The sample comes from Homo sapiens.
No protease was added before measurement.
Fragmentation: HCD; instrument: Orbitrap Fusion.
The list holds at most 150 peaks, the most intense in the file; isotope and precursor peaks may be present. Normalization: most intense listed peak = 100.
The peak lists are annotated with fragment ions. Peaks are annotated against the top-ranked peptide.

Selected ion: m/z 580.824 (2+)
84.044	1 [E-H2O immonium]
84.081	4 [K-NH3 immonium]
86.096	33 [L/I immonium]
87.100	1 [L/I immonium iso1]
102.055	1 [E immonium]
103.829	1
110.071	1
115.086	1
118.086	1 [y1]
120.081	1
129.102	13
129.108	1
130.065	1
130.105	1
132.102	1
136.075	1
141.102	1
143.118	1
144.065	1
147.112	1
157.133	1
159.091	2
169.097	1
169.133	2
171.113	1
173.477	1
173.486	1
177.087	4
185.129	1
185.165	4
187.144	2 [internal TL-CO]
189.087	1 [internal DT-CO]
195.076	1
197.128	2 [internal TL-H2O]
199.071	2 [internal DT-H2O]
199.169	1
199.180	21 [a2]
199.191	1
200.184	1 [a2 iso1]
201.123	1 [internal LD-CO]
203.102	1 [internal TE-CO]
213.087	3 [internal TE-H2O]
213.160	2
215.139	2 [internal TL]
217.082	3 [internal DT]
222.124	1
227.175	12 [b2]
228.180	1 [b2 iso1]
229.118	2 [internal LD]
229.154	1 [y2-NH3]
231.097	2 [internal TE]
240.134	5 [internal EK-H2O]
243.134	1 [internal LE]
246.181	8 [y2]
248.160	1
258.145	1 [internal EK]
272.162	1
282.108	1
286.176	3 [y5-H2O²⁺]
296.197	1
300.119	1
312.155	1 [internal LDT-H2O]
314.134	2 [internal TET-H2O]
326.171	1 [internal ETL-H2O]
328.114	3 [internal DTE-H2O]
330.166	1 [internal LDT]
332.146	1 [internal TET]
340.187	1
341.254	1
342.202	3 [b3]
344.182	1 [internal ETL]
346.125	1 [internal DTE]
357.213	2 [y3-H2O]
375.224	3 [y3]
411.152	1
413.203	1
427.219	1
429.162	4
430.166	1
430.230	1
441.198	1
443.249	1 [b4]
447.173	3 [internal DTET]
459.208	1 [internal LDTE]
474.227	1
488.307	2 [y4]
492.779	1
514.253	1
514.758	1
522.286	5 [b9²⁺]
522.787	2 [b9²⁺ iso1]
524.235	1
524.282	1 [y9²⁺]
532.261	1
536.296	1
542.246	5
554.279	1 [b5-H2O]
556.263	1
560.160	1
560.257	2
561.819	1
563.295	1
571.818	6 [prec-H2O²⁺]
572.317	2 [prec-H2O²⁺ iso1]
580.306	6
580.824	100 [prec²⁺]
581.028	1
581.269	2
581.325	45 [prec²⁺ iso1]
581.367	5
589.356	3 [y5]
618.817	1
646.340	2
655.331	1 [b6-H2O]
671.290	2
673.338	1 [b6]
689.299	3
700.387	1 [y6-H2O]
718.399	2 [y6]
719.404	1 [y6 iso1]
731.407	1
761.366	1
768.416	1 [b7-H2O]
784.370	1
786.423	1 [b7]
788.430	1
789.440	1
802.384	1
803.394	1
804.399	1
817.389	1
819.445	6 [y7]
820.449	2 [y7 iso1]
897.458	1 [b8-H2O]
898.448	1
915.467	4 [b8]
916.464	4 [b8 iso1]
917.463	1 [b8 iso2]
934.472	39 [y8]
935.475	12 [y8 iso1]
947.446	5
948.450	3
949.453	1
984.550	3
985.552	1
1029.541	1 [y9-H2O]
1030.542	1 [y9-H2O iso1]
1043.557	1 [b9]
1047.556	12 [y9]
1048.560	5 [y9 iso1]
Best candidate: ILDTETLEKV
Conf.: confident
Chemical formula: C51H89N11O19 | Explained intensity: 78% | Bond coverage: 9 of 9 | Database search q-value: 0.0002 | From protein: Plectin (PLEC, Q15149) | Protein positions: 4420-4429 | Organism: Homo sapiens | Order not shown by the fragments: none